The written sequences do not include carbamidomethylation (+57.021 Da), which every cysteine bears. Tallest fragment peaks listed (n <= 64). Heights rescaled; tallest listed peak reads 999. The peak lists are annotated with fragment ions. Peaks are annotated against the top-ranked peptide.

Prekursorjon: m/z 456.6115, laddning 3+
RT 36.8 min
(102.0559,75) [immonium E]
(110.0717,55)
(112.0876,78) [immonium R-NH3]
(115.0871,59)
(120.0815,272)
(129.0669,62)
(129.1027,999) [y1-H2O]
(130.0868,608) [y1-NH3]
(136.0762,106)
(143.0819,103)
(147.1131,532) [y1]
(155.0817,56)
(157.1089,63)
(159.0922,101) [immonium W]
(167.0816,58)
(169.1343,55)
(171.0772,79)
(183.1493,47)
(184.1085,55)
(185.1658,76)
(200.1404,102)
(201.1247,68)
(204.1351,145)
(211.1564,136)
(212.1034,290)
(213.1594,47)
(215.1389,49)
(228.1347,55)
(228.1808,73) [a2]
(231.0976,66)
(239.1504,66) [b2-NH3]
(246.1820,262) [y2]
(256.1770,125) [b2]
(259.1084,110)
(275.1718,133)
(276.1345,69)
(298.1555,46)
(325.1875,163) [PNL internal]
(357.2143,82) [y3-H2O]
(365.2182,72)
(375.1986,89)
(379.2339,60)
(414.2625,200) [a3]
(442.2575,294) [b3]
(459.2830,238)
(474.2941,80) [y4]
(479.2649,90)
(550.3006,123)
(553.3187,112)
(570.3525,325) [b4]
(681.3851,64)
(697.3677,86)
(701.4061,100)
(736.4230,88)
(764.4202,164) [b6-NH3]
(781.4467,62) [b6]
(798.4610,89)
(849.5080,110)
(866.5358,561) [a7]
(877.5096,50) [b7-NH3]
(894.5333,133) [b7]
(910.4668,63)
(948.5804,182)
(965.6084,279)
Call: RVWKPNLVEVK
Confidence: 0.98
Mods: none
Monoisotopic mass: 1366.8085 Da
Error: +3.0 ppm
Explained intensity: 54%
Bonds covered: 7 of 10
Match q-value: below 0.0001
Precursor neutral mass: 1366.813 Da
Probable second peptide in the scan: NTFAGFAGK [z=2] - 204.1351 = y2 | 275.1718 = y3 | 479.2649 = y5 | 550.3006 = y6 | 697.3677 = y7

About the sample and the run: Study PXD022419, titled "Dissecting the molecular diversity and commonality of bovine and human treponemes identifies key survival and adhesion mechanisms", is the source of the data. Experimental condition: material: cell pellet. Protein cleavage by trypsin. Run on Q Exactive.